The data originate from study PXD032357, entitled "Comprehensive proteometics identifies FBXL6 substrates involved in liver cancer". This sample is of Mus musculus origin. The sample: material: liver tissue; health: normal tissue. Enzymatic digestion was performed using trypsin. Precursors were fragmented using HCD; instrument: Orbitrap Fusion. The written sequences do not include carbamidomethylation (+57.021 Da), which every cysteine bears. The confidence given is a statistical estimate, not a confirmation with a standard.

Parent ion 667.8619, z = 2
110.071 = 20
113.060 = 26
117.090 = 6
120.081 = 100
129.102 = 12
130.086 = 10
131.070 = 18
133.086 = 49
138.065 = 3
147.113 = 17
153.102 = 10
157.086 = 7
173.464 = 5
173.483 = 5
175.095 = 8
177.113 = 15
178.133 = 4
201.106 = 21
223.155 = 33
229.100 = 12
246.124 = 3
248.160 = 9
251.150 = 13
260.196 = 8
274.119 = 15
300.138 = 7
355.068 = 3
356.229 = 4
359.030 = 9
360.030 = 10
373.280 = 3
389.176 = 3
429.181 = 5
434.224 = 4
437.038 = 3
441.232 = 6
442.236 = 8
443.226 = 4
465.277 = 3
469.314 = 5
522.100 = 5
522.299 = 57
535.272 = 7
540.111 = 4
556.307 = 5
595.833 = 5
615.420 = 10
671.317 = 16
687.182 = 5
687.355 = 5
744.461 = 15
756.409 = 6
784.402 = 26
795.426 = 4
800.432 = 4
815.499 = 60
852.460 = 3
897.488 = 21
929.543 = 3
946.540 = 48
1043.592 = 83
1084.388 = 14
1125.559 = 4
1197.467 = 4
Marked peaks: 120.081 (Imm-F) | 129.102 (y1-18) | 130.086 (y1-17) | 147.113 (y1) | 201.106 (int(PM-28)) | 229.100 (int(PM)) | 260.196 (y2) | 274.119 (b3-18) | 300.138 (int(PMA)) | 356.229 (int(K(gg)I)) | 373.280 (y3) | 429.181 (int(PMAE)) | 443.226 (int(AEK(gg))) | 469.314 (int(K(gg)II)) | 522.299 (y8^2) | 556.307 (int(AEK(gg)I)) | 595.833 (y9^2) | 615.420 (y4) | 671.317 (int(PMAEK(gg))) | 744.461 (y5) | 784.402 (int(PMAEK(gg)I)) | 815.499 (y6) | 946.540 (y7) | 1043.592 (y8)
Candidate: GSFPMAEK(gg)IIK (confidence 99%)
Share of listed intensity explained: 60%; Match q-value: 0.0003; Protein match: Cytochrome P450 2C29 (Cyp2c29, Q64458); Position in protein: 98-108